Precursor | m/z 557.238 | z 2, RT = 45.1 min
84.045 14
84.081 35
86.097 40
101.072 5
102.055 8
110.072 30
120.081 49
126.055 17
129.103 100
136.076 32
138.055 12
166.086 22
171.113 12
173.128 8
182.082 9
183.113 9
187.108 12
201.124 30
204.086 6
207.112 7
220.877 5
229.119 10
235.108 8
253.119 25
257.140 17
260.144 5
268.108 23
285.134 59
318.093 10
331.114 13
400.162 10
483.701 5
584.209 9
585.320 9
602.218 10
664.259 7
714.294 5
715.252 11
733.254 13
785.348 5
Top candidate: FHDDSMKSF (confidence 0.99)
Modifications: none | Matched intensity: 44% | Backbone bonds with an ion: 7 of 8 | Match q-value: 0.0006 | From protein: Chromatin assembly factor 1 subunit B (CHAF1B, Q13112) | Protein positions: 228-236 | Protein's organism: Homo sapiens | Neutral mass: 1112.461 Da | Order taken from the database: D4-S5
Interpreted peaks:
imm(K-NH3): 84.081
imm(H): 110.072
imm(F): 120.081
y1: 166.086
y2-H2O: 235.108
y2: 253.119
a2: 257.140
b2: 285.134
int. DDS: 318.093
b3: 400.162
y8²⁺: 483.701
b5-H2O: 584.209
b5: 602.218
b6-H2O: 715.252
b6: 733.254

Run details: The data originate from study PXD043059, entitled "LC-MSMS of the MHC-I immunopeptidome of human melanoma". The sample under study is from Homo sapiens. Conditions of this sample: extract: MHC class I immunoprecipitated peptides. Measurement was carried out with no protease digestion. Mass spectrometer: orbitrap.